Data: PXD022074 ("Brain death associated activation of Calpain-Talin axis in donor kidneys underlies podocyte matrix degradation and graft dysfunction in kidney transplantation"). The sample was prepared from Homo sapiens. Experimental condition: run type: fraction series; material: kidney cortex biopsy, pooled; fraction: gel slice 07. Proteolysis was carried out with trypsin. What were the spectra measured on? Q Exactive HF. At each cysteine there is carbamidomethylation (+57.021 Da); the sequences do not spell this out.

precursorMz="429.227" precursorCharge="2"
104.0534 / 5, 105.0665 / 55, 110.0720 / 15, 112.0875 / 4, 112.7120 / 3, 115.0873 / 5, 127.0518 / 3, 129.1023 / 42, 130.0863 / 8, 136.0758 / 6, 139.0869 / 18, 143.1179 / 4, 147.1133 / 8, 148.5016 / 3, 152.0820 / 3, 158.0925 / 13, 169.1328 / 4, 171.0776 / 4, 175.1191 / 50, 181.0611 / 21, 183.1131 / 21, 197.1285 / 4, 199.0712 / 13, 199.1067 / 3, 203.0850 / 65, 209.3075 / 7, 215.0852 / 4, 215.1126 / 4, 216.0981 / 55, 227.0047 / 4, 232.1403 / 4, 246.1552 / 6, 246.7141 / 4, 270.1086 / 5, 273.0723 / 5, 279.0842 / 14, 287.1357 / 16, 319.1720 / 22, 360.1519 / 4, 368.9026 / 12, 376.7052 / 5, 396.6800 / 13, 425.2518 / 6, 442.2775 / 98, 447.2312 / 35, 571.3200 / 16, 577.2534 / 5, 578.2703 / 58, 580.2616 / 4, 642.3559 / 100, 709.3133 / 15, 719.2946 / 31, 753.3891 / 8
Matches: {"SQAEPVAR": 0.99}
Calculated monoisotopic mass: 856.4403 Da; Explained intensity: 43%; Species: Homo sapiens; Residues the ladder does not order: S1-Q2, P5-V6
Fragment matches:
immonium R-NH3	112.0875
y1-NH3	158.0925
int. PV-CO	169.1328
y1	175.1191
int. PV	197.1285
b2-NH3	199.0712
b2	216.0981
y2	246.1552
b3-NH3	270.1086
b3	287.1357
y7-H2O++	376.7052
y4-NH3	425.2518
y4	442.2775
y5	571.3200
y6	642.3559
y7-NH3	753.3891
Apparently also in the isolation window: M[Oxidation]MMQSGR (2+, m/z 428.68): y2 232.1403, b2 279.0842, y3 319.1720, y4 447.2312, y5 578.2703, y6 709.3133